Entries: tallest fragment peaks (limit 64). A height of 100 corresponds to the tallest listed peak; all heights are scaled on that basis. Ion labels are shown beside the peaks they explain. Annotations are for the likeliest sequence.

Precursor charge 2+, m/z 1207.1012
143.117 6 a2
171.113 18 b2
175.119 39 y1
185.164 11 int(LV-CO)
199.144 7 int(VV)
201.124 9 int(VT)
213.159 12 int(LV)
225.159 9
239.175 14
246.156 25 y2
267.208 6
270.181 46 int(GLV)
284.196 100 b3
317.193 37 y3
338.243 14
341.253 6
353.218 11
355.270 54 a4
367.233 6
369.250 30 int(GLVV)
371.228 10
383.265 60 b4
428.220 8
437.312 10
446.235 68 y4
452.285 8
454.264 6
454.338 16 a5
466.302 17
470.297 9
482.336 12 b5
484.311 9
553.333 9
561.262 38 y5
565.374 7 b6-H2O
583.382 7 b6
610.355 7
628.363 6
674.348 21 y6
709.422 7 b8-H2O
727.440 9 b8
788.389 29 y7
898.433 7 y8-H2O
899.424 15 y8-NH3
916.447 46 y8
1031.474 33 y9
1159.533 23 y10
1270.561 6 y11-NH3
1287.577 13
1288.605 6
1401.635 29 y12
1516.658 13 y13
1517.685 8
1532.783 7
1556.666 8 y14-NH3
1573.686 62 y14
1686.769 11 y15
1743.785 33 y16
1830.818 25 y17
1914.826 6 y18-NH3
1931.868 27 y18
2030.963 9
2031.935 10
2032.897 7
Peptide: LGLVVTSGLGDNQQDQNLDEAAR
Confidence: high
Molecular formula: C99H165N31O39; Monoisotopic mass: 2412.1881 Da; Error: -0.1 ppm; Matched intensity: 82%; Bonds covered: 20 of 22; Protein match: Protein 4.1 homolog (cora, Q9V8R9); Position in protein: 516-538; Neutral mass: 2412.188 Da; Order taken from the database: L1-G2, N12-Q13

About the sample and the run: Sample: Drosophila melanogaster. The peptides come from proteins digested with trypsin. Data were collected with HCD fragmentation on Q Exactive.